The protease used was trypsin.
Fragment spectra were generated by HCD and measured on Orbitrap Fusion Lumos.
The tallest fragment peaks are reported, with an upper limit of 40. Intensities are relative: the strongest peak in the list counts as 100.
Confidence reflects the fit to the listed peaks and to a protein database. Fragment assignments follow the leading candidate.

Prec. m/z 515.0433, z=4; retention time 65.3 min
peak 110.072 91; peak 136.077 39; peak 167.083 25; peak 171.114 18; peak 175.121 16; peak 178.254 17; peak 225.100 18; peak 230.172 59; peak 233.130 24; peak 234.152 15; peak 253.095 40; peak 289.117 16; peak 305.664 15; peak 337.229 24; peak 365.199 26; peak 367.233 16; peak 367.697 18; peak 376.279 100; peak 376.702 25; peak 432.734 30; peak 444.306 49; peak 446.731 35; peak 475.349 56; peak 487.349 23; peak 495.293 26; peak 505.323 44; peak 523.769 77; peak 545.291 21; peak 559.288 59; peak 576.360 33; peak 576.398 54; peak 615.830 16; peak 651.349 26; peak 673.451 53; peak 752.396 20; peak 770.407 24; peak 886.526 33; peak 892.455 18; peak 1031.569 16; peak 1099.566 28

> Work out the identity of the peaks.
110.07 [imm H], 230.17 [intact tag], 337.23 [y4++], 367.23 [b1+], 376.28 [y1+], 376.70 [b6-H2O++], 475.35 [y2+], 495.29 [b3+], 576.40 [y3+], 673.45 [y4+], 752.40 [b6-H2O+], 770.41 [b6+], 1099.57 [b9+]

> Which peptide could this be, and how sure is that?
1) (tmt)-HGATSSLTDPSTPTVK(tmt), probability 0.99

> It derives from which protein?
FAD-dependent protein C-terminal domain-containing protein (Dhaf_1155, B8G0Z9), residues 121 to 136.

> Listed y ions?
y1, y2, y3 and y4.

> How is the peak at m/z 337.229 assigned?
The ion y4++ accounts for m/z 337.229: the last 4 residues (PTVK), charge 2+.

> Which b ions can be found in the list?
b1, b3, b6 and b9.